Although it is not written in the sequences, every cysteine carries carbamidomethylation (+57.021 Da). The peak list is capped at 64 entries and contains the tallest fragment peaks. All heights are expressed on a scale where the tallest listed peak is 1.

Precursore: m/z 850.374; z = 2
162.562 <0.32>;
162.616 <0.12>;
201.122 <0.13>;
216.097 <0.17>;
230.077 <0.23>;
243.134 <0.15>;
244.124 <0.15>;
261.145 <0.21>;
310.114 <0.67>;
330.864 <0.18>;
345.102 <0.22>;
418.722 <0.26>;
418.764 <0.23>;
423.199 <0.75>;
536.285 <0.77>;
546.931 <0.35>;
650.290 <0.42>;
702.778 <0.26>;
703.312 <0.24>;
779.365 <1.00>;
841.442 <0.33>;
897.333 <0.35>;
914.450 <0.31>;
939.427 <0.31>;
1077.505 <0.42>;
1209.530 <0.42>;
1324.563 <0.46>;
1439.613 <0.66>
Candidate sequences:
1. DGHIINESTQNDDLE [very strong, 99%]
Modifications: none | Elemental formula: C68H106N20O31 | Calculated monoisotopic mass: 1698.7333 Da | Share of listed intensity explained: 59% | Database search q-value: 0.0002 | Protein: Vimentin (LOC113042562, A0A6P6JA61) | Location: 438-452
Annotation:
internal ND	230.077
y(2)-H2O	243.134
y(2)	261.145
b(3)	310.114
internal NDD	345.102
b(4)	423.199
b(5)	536.285
b(7)	779.365
b(10)-H2O	1077.505
b(11)	1209.530
b(12)	1324.563
b(13)	1439.613

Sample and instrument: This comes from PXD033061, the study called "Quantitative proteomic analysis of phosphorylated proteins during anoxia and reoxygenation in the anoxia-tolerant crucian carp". Source organism: Carassius carassius. Conditions of this sample: material: brain; extract: phosphopeptides (TiO2 enrichment). The digest was prepared with trypsin. The peptides were measured on Q Exactive.